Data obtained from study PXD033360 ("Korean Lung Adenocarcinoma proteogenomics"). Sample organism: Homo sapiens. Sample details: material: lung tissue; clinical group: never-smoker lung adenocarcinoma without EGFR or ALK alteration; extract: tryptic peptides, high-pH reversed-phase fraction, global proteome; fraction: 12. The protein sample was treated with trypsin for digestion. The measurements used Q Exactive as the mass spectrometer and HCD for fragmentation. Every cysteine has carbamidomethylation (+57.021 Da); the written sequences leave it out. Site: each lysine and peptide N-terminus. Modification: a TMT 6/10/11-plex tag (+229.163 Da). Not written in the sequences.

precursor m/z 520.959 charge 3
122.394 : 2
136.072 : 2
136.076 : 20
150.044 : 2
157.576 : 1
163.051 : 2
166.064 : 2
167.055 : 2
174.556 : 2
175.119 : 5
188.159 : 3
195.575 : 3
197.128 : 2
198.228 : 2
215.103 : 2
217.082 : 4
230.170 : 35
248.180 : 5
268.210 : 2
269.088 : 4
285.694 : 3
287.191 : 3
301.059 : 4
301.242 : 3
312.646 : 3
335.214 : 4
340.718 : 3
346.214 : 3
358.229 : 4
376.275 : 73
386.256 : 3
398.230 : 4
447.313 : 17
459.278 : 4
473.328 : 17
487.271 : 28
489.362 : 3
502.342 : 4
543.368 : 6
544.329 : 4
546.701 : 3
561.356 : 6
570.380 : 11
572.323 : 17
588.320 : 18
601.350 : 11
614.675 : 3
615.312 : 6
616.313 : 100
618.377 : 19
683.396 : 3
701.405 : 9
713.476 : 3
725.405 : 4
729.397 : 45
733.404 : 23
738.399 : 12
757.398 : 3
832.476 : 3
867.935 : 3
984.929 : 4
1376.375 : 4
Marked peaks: int VD = 215.103, intact tag = 230.170, b1+ = 287.191, b2+ = 358.229, y1+ = 376.275, y2+ = 447.313, a3+ = 459.278, b3+ = 487.271, y3-NH3+ = 544.329, y3+ = 561.356, a4+ = 588.320, y4-NH3+ = 601.350, b4+ = 616.313, y4+ = 618.377, a5+ = 701.405, b5+ = 729.397, y5+ = 733.404, y6+ = 832.476
First choice: GAEEIVDGNAK [confident]
Theoretical neutral mass: 1559.8561 Da | Share of listed intensity explained: 67% | Bond coverage: 10 of 10 | Measured neutral mass: 1559.855 Da | Cleavage: one end was not made by the enzyme | Residues whose order the peaks leave open: none